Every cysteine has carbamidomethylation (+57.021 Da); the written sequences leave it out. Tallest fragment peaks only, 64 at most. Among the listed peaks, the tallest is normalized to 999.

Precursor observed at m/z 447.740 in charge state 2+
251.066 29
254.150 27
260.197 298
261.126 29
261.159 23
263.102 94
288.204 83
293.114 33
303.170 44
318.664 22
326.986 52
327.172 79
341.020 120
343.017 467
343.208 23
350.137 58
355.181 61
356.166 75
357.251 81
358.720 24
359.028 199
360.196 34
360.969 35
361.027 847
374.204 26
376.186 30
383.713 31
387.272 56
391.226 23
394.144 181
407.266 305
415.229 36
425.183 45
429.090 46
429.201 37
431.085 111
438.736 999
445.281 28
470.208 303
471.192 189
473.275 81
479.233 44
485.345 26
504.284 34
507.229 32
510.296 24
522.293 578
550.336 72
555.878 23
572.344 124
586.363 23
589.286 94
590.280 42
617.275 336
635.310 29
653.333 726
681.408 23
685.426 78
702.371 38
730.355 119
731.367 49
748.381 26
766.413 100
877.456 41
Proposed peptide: QLMDFLK, confident
Theoretical neutral mass: 893.4681 Da; Matched intensity: 57%; Bonds covered: 6 of 6
Ions assigned:
260.197: y2
261.159: int. FL
263.102: int. DF
327.172: y5 2+
355.181: b3-H2O
356.166: b3-NH3
376.186: int. DFL
383.713: y6 2+
394.144: int. MDF
407.266: y3
438.736: parent-H2O 2+
470.208: b4-H2O
471.192: b4-NH3
504.284: y4-H2O
507.229: int. LMDF
522.293: y4
617.275: b5-H2O
653.333: y5
730.355: b6-H2O
748.381: b6
766.413: y6

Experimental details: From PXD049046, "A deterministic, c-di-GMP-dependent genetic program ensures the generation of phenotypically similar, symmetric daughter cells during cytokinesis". Derived from Myxococcus xanthus. Recorded for this sample: material: cells; treatment: biotin 100 µM and cephalexin 35 µg/ml; time: 4 h; medium: 1% CTT liquid medium; extract: streptavidin enrichment of biotinylated proteins, on-bead tryptic digest. The proteins had been digested by trypsin. Tandem mass spectra were obtained on Orbitrap Exploris 480 by means of HCD fragmentation.